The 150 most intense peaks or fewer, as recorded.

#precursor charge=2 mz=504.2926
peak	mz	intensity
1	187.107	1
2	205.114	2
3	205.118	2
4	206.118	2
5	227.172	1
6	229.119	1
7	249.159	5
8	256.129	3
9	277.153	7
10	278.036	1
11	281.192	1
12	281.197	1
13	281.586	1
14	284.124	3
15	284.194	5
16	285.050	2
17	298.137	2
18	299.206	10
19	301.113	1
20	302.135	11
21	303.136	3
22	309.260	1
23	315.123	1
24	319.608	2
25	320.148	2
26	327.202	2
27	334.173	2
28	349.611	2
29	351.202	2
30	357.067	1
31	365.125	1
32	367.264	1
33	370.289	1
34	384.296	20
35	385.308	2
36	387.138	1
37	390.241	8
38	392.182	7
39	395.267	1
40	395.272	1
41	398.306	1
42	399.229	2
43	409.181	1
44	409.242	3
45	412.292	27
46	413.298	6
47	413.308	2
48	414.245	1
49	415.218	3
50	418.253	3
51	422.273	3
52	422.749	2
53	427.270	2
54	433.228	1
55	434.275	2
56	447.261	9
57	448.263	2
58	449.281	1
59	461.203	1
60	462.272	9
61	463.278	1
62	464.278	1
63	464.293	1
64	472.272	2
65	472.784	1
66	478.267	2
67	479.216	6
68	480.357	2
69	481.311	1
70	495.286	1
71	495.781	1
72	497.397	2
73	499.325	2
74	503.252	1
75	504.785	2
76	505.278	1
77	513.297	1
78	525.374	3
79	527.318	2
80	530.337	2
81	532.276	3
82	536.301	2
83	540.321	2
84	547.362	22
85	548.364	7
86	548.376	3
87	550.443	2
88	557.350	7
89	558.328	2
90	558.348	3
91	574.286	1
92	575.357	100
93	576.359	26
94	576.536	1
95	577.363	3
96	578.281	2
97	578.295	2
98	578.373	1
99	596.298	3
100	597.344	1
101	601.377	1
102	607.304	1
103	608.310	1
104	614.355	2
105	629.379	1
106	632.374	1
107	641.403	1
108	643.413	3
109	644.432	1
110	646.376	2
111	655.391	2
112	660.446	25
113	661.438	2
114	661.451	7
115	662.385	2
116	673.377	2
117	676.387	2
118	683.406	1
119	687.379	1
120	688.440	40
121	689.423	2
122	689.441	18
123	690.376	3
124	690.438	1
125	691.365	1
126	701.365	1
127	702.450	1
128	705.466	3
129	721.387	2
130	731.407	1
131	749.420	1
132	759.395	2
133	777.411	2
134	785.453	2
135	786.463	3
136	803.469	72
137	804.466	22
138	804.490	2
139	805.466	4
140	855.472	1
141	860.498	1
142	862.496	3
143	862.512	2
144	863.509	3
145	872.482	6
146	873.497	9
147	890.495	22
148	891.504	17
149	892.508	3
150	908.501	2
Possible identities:
1. KGILYIDSV (50%)
2. KGLLYIDSV (50%)
The sequence fits with Ile and with Leu.
Measured neutral mass: 1006.571 Da
Fragment ions (top candidate): 575.357 b5, 803.469 b7, 688.440 b6, 412.292 b4, 576.359 b5 isotope, 660.446 a6, 804.466 b7 isotope, 890.495 b8, 547.362 a5, 384.296 a4, 689.441 b6 isotope, 891.504 b8 isotope, 302.135 y3-H2O, 299.206 b3, 447.261 int(GILY), 390.241 int(ILY), 548.364 a5 isotope, 661.451 a6 isotope, 392.182 int(YID), 557.350 b5-H2O, 277.153 int(LY), 413.298 b4 isotope, 872.482 b8-H2O, 479.216 int(YIDS), 249.159 int(LY-CO), 805.466 b7 2nd isotope, 892.508 b8 2nd isotope, 303.136 y3-H2O isotope, 577.363 b5 2nd isotope, 415.218 y4-H2O, 596.298 y5, 448.263 int(GILY) isotope, 785.453 b7-H2O, 558.328 b5-NH3, 320.148 y3, 578.281 y5-H2O, 205.118 y2, 495.781 prec-NH3++, 495.286 prec-H2O++, 229.119 int(ID), 433.228 y4, 187.107 y2-H2O, 281.197 b3-H2O, 395.267 b4-NH3, 691.365 y6-H2O

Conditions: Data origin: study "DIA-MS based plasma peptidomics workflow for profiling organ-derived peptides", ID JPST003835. Species: Mus musculus. Sample conditions: material: plasma; extract: endogenous peptide extract. No protease digestion was performed before the peptides were measured. Tandem mass spectra were obtained on timsTOF HT.